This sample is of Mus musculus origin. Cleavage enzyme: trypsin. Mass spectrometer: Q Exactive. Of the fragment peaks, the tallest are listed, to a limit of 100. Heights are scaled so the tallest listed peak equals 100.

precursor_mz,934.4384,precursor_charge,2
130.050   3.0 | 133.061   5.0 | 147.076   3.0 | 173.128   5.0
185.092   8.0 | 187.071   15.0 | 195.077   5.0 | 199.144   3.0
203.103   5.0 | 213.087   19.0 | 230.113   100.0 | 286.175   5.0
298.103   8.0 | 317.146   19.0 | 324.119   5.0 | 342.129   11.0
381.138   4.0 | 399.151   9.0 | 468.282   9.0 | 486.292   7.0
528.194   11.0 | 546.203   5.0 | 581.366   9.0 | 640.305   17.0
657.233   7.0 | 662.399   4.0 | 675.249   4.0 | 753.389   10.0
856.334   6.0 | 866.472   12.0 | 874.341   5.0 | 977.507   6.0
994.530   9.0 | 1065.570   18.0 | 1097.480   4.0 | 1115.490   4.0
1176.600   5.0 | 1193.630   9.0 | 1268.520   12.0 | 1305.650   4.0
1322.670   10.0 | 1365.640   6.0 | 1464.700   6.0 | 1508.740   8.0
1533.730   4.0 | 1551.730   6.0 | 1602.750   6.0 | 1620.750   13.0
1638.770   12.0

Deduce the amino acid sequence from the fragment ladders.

With m/z 934.4384 and charge 2+, the precursor has a neutral mass of 1866.862 Da.

y series (read from the C-terminus; start 19.018, water plus a proton):
y1 133.061: +114.043 = N
y2 230.113: +97.052 = P
y3 317.146: +87.033 = S
y? 640.305: +323.159 = an unread stretch
y? 753.389: +113.084 = L/I
y? 866.472: +113.083 = L/I
y? 994.530: +128.058 = Q
y? 1065.570: +71.040 = A
y? 1193.630: +128.060 = Q
y? 1322.670: +129.040 = E
y? 1508.740: +186.070 = possibly W, or A + D, or E + G (order not shown)
Going from the last y ion to the whole peptide (MH+): 359.13 = an unread stretch

b series from the N-terminal end, starting value H+ (1.007):
b? 546.203: +545.196 = an unread stretch
b? 675.249: +129.046 = E
b? 874.341: +199.092 = possibly A + Q (order not shown)
b? 1115.490: +241.149 = possibly L/I + Q (order not shown)
b? 1365.640: +250.150 = possibly H + L/I (order not shown)
b? 1464.700: +99.060 = V
b? 1551.730: +87.030 = S
b? 1638.770: +87.040 = S
What is left from the last b ion to MH+ less water: 211.09 = possibly N + P (order not shown)

From b 1365.640, y 640.305 and the neutral mass: 137.07 = H

Partial sequence: [359.13][186.070]EQAQLLHVSSPN. Each L may be isoleucine.

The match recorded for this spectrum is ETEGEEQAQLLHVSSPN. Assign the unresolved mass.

359.13 Da is ETE, whose residues add up to 359.133.
186.070 Da is GE, whose residues add up to 186.064.
Its calculated mass is 1866.860 Da, and the precursor gives 1866.862.

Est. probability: 99%
Fragment ions: y1+ 133.061 | int SP 185.092 | int EG 187.071 | a2+ 203.103 | b2-H2O+ 213.087 | y2+ 230.113 | y3+ 317.146 | b3-H2O+ 342.129 | b4-H2O+ 399.151 | b5-H2O+ 528.194 | b5+ 546.203 | y6+ 640.305 | b6-H2O+ 657.233 | b6+ 675.249 | y7+ 753.389 | b8-H2O+ 856.334 | y8+ 866.472 | b8+ 874.341 | y9-NH3+ 977.507 | y9+ 994.530 | y10+ 1065.570 | b10-H2O+ 1097.480 | b10+ 1115.490 | y11-NH3+ 1176.600 | y11+ 1193.630 | y12-NH3+ 1305.650 | y12+ 1322.670 | b12+ 1365.640 | b13+ 1464.700 | y14+ 1508.740 | b14-H2O+ 1533.730 | b14+ 1551.730 | b15-H2O+ 1620.750 | b15+ 1638.770